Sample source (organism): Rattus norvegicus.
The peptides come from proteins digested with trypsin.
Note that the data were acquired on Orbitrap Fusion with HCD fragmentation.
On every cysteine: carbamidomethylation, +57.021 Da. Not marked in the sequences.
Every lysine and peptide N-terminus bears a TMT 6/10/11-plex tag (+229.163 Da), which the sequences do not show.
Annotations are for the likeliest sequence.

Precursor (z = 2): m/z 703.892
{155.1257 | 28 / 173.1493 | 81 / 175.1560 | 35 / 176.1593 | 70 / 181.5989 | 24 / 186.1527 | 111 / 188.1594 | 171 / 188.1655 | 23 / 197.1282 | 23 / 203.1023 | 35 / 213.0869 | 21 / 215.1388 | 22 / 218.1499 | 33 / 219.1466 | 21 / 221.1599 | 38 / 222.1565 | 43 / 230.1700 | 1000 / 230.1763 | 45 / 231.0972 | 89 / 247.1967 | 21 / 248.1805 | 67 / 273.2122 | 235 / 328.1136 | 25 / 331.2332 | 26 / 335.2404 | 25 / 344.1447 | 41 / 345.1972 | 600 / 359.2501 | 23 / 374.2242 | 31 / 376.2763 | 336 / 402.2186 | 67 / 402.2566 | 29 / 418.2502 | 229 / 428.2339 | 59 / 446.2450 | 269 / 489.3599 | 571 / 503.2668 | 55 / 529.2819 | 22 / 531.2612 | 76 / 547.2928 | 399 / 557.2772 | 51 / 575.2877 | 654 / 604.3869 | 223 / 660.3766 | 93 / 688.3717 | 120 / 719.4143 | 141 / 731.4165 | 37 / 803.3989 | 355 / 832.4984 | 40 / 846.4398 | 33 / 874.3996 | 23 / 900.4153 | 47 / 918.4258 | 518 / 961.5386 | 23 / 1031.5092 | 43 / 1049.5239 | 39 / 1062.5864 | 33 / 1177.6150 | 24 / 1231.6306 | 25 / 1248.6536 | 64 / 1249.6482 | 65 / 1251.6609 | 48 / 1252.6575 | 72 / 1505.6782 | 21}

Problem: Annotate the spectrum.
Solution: y1 +K = 376.2763, y2 +L = 489.3599, y3 +D = 604.3869, y4 +D = 719.4143, y5 +I = 832.4984, y6 +E = 961.5386, y7 +T = 1062.5864, b1 +D = 345.1972, b2 +T = 446.2450, b3 +E = 575.2877, b4 +I = 688.3717, b5 +D = 803.3989, b6 +D = 918.4258, b7 +L = 1031.5092, y1-17 = 359.2501, b2-18 = 428.2339, b3-18 = 557.2772, b6-18 = 900.4153, a2 = 418.2502, a3 = 547.2928, a4 = 660.3766, int TE-28 = 203.1023, int TE-18 = 213.0869, int TE = 231.0972, int IDD = 344.1447, whole tag = 230.1700

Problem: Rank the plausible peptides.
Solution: DTEIDDLK, 0.99

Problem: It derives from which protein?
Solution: Syntaphilin (Snph, B5DF41), residues 104 to 111.